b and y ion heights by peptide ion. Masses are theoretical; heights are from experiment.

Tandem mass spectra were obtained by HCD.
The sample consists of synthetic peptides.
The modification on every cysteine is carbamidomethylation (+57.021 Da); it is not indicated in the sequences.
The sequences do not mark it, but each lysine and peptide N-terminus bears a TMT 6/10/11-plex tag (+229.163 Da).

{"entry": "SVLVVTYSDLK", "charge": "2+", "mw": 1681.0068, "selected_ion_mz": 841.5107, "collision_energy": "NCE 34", "peaks": [[317.202, 31.0, "b1"], [376.276, 40.0, "y1"], [416.271, 57.0, "b2"], [489.360, 100.0, "y2"], [529.355, 90.0, "b3"], [604.387, 14.0, "y3"], [628.423, 91.0, "b4"], [691.419, 27.0, "y4"], [727.492, 61.0, "b5"], [828.539, 24.0, "b6"], [854.482, 25.0, "y5"], [955.530, 59.0, "y6"], [991.603, 4.0, "b7"], [1054.598, 56.0, "y7"], [1078.635, 7.0, "b8"], [1153.667, 34.0, "y8"], [1193.661, 35.0, "b9"], [1266.751, 22.0, "y9"], [1306.746, 6.0, "b10"], [1365.819, 8.0, "y10"]]}

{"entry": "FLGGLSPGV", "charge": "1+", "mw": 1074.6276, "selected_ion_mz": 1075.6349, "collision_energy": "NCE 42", "peaks": [[175.108, 2.0, "y2"], [272.160, 16.0, "y3"], [359.193, 2.0, "y4"], [377.239, 100.0, "b1"], [490.323, 33.0, "b2"], [547.344, 46.0, "b3"], [604.366, 81.0, "b4"], [717.450, 13.0, "b5"], [804.482, 5.0, "b6"]]}

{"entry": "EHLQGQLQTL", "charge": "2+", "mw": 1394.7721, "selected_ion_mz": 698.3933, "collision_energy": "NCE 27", "peaks": [[132.102, 4.0, "y1"], [233.150, 12.0, "y2"], [359.213, 3.0, "b1"], [361.208, 13.0, "y3"], [397.722, 4.0, "b5 2+"], [461.751, 63.0, "b6 2+"], [474.292, 5.0, "y4"], [496.272, 9.0, "b2"], [518.293, 59.0, "b7 2+"], [519.291, 7.0, "y9 2+"], [582.322, 100.0, "b8 2+"], [602.351, 4.0, "y5"], [609.356, 14.0, "b3"], [632.846, 45.0, "b9 2+"], [659.372, 3.0, "y6"], [737.414, 22.0, "b4"], [787.431, 2.0, "y7"], [794.436, 6.0, "b5"], [922.494, 24.0, "b6"], [1035.578, 25.0, "b7"], [1037.574, 3.0, "y9"], [1163.637, 6.0, "b8"]]}

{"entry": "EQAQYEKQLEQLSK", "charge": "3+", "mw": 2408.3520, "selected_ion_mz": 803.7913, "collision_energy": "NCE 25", "peaks": [[704.450, 50.0, "y4"], [716.450, 50.0, "y8 2+"], [732.398, 50.0, "b8 2+"], [788.940, 50.0, "b9 2+"], [853.462, 100.0, "b10 2+"], [974.033, 50.0, "b12 2+"]]}

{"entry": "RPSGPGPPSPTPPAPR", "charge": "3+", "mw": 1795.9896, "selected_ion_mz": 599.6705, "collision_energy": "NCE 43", "peaks": [[175.119, 19.0, "y1"], [193.639, 2.0, "b1 2+"], [220.634, 5.0, "y4 2+"], [242.166, 2.0, "b2 2+"], [269.161, 35.0, "y5 2+"], [272.172, 22.0, "y2"], [285.682, 4.0, "b3 2+"], [314.192, 36.0, "b4 2+"], [343.209, 7.0, "y3"], [362.719, 15.0, "b5 2+"], [368.211, 3.0, "y7 2+"], [386.271, 19.0, "b1"], [391.230, 78.0, "b6 2+"], [439.756, 100.0, "b7 2+"], [440.262, 86.0, "y4"], [460.253, 2.0, "y9 2+"], [488.282, 26.0, "b8 2+"], [508.780, 12.0, "y10 2+"], [531.798, 44.0, "b9 2+"], [537.314, 94.0, "y5"], [570.356, 3.0, "b3"], [580.325, 5.0, "b10 2+"], [585.817, 1.0, "y12 2+"], [627.378, 21.0, "b4"], [630.849, 22.0, "b11 2+"], [638.362, 13.0, "y6"], [679.375, 2.0, "b12 2+"], [724.430, 5.0, "b5"], [735.415, 55.0, "y7"], [763.420, 6.0, "b14 2+"], [781.452, 51.0, "b6"], [822.447, 27.0, "y8"], [919.500, 57.0, "y9"], [1016.552, 7.0, "y10"], [1062.589, 5.0, "b9"], [1073.574, 6.0, "y11"], [1170.627, 2.0, "y12"], [1260.690, 3.0, "b11"], [1411.733, 2.0, "y15"]]}

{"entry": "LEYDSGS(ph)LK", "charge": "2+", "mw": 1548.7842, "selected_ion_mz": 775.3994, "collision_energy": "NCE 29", "peaks": [[343.254, 39.0, "b1"], [376.276, 58.0, "y1"], [472.297, 51.0, "b2"], [489.360, 65.0, "y2"], [635.360, 18.0, "b3"], [750.387, 100.0, "b4"], [800.412, 16.0, "y5"], [837.419, 8.0, "b5"], [894.441, 12.0, "b6"], [915.439, 4.0, "y6"]]}

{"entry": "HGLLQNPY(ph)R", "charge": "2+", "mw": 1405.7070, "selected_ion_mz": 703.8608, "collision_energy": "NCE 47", "peaks": [[175.119, 100.0, "y1"], [325.713, 7.0, "b4 2+"], [367.229, 59.0, "b1"], [389.742, 4.0, "b5 2+"], [418.149, 6.0, "y2"], [424.251, 89.0, "b2"], [495.290, 6.0, "b7 2+"], [515.201, 49.0, "y3"], [537.335, 90.0, "b3"], [629.244, 15.0, "y4"], [650.419, 36.0, "b4"], [778.477, 15.0, "b5"], [870.387, 7.0, "y6"], [892.520, 9.0, "b6"], [983.471, 4.0, "y7"], [1040.492, 12.0, "y8"]]}

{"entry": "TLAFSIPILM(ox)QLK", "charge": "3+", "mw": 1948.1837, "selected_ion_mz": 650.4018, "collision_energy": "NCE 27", "peaks": [[309.213, 3.0, "y3 2+"], [331.218, 2.0, "b1"], [376.276, 100.0, "y1"], [382.731, 23.0, "y4 2+"], [439.273, 19.0, "y5 2+"], [444.302, 6.0, "b2"], [489.360, 68.0, "y2"], [495.815, 2.0, "y6 2+"], [515.339, 19.0, "b3"], [544.341, 100.0, "y7 2+"], [617.418, 68.0, "y3"]]}

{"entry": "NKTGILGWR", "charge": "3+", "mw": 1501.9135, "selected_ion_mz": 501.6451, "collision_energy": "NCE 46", "peaks": [[175.119, 100.0, "y1"], [344.213, 27.0, "b1"], [351.239, 10.0, "b2 2+"], [361.198, 8.0, "y2"], [401.763, 17.0, "b3 2+"], [418.220, 20.0, "y3"], [430.274, 96.0, "b4 2+"], [486.816, 44.0, "b5 2+"], [531.304, 22.0, "y4"], [543.358, 16.0, "b6 2+"], [571.869, 9.0, "b7 2+"], [580.361, 3.0, "y8 2+"], [644.388, 8.0, "y5"], [701.409, 26.0, "y6"], [802.457, 16.0, "y7"], [859.540, 8.0, "b4"], [972.624, 3.0, "b5"], [1085.708, 1.0, "b6"]]}

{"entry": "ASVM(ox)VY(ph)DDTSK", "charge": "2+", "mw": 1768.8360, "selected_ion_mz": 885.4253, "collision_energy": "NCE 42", "peaks": [[301.207, 68.0, "b1"], [376.276, 48.0, "y1"], [388.239, 100.0, "b2"], [463.308, 44.0, "y2"], [487.308, 69.0, "b3"], [564.355, 64.0, "y3"], [634.343, 11.0, "b4"], [679.382, 32.0, "y4"], [733.412, 3.0, "b5"], [794.409, 13.0, "y5"], [976.441, 2.0, "b6"], [1037.439, 9.0, "y6"], [1136.507, 6.0, "y7"]]}

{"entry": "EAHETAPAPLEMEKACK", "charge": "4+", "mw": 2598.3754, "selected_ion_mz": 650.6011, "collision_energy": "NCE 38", "peaks": [[284.158, 38.0, "b3 2+"], [348.679, 37.0, "b4 2+"], [359.213, 13.0, "b1"], [376.276, 27.0, "y1"], [399.203, 50.0, "b5 2+"], [430.250, 24.0, "b2"], [434.722, 25.0, "b6 2+"], [482.804, 15.0, "y4 2+"], [483.248, 11.0, "b7 2+"], [518.767, 6.0, "b8 2+"], [521.959, 20.0, "y9 3+"], [536.306, 9.0, "y2"], [547.326, 20.0, "y5 2+"], [567.309, 30.0, "b3"], [607.344, 12.0, "y3"], [612.846, 26.0, "y6 2+"], [623.835, 5.0, "b10 2+"], [677.367, 37.0, "y7 2+"], [696.351, 12.0, "b4"], [733.909, 15.0, "y8 2+"], [782.436, 100.0, "y9 2+"], [797.399, 16.0, "b5"], [817.954, 21.0, "y10 2+"], [866.481, 36.0, "y11 2+"], [868.436, 22.0, "b6"], [901.999, 10.0, "y12 2+"]]}

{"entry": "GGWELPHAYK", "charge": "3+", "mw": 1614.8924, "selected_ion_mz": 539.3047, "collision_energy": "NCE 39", "peaks": [[287.192, 2.0, "b1"], [344.213, 4.0, "b2"], [374.221, 31.0, "y4 2+"], [376.276, 27.0, "y1"], [422.748, 16.0, "y5 2+"], [479.290, 2.0, "y6 2+"], [503.769, 14.0, "b7 2+"], [530.292, 22.0, "b3"], [539.339, 71.0, "y2"], [610.376, 74.0, "y3"], [659.335, 100.0, "b4"], [747.435, 20.0, "y4"], [772.419, 53.0, "b5"], [844.488, 13.0, "y5"], [869.472, 1.0, "b6"]]}